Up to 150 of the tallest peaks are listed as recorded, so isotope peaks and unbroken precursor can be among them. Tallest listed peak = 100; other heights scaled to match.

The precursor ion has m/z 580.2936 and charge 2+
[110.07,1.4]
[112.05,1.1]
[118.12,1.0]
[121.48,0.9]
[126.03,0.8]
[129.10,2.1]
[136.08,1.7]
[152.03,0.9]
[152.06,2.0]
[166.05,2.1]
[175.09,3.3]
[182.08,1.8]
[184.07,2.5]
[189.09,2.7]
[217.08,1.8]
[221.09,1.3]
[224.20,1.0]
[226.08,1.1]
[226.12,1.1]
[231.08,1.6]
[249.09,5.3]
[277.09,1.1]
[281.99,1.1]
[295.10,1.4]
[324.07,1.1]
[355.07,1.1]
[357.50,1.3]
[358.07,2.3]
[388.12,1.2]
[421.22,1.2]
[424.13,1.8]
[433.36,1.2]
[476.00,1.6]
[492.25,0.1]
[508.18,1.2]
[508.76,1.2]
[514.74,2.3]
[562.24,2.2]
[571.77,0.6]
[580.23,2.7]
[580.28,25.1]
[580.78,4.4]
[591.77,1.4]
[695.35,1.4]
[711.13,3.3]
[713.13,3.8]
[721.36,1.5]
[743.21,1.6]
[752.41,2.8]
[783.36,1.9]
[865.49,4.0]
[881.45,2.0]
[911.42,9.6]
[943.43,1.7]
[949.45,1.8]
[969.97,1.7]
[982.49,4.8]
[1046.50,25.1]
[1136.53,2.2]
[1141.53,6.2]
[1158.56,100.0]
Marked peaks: y1+ +M(+15.99) = 166.05 | y2+ +E = 295.10 | y3+ +E = 424.13 | y7+ = 949.45 | y8+ +P = 1046.50 | b7+ = 865.49 | y2-H2O+ = 277.09 | y8-CH4SO+ = 982.49 | y8-H2O++ = 514.74
ID: IPQRQIEEM(+15.99) (confidence 0.99)
Formula: C48H82N14O17S
Protein: Exostosin-2 (EXT2, Q93063)
Location: 380-388
Neutral mass: 1158.573 Da
Order not shown by the fragments: Q3-I6

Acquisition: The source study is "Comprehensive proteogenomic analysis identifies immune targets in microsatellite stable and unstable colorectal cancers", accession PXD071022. The biological material was derived from Homo sapiens. The sample: material: primary tumor tissue (sigmoid colon); clinical group: colon adenocarcinoma; extract: HLA class I peptides (W6/32 immunoprecipitation). Prep note: protease digestion skipped. Acquired on Orbitrap Ascend.